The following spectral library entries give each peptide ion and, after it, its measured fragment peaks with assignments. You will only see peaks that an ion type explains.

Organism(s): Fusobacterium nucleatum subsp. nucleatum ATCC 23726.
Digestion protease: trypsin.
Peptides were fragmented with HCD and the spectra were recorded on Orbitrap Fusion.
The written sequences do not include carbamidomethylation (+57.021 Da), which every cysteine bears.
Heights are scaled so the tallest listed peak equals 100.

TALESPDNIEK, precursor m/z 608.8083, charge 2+
129.102 100 y1-H2O
130.086 39 y1-NH3
145.097 64 a2
147.113 70 y1
173.092 81 b2
258.145 12 y2-H2O
276.156 13 y2
286.177 14 b3
327.130 23 int(PDN)
330.166 8 int(LES)
358.185 7 y6 2+
371.230 11 y3-H2O
389.240 12 y3
414.163 11 int(SPDN)
440.215 9 int(PDNI)
486.257 21 y4-NH3
503.283 17 y4
569.257 8 int(PDNIE)
601.284 10 y5-NH3
618.312 7 y5
715.363 45 y6
802.395 52 y7
913.426 14 y8-H2O
931.437 24 y8
1044.521 15 y9
Conf.: 0.99

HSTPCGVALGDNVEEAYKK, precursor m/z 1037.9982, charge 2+
207.088 94 b2-H2O
225.098 100 b2
258.091 19 int(PC)
275.208 50 y2
292.166 32 int(YK)
308.136 61 b3-H2O
315.113 17 int(PCG)
326.147 39 b3
330.130 20 int(EEA)
414.182 31 int(PCGV)
438.272 29 y3
485.219 24 int(PCGVA)
509.309 37 y4
596.269 15 b12-H2O 2+
598.301 21 int(PCGVAL)
638.353 28 y5
654.805 25 b13 2+
739.323 32 b7
767.396 22 y6
810.360 39 b8
875.428 23 y16 2+
923.444 34 b9
980.507 37 y8
1028.996 19 prec-H2O 2+
1029.496 31 prec-NH3 2+
1152.558 56 y10
1209.533 22 b12
1265.641 37 y11
1308.600 15 b13
1336.678 71 y12
1492.770 19 y14
1566.698 20 b15
1637.732 18 b16
1749.854 82 y16
Conf.: 0.99

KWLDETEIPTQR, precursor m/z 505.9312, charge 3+
175.119 27 y1
251.143 22 y4 2+
404.226 20 y3
483.267 8 y4-H2O
484.252 8 y4-NH3
501.279 100 y4
543.294 7 b4
614.361 8 y5
773.381 6 b6
902.427 17 b7
Conf.: 0.99

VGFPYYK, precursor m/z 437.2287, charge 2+
120.081 100 immonium F
129.102 34 a2
130.086 11 y1-NH3
136.076 18 immonium Y
147.113 26 y1
157.097 13 b2
177.102 6 int(GF-CO)
205.098 3 int(GF)
217.134 5 int(FP-CO)
233.129 54 int(PY-CO)
245.129 6 int(FP)
261.124 60 int(PY)
285.650 6 y4 2+
292.166 10 y2-H2O
293.150 2 y2-NH3
299.140 8 int(YY-CO)
302.150 10 int(GFP)
310.177 65 y2
327.134 2 int(YY)
408.193 4 int(FPY)
424.187 15 int(PYY)
473.240 19 y3
570.293 48 y4
717.361 3 y5
774.382 6 y6
Conf.: 0.99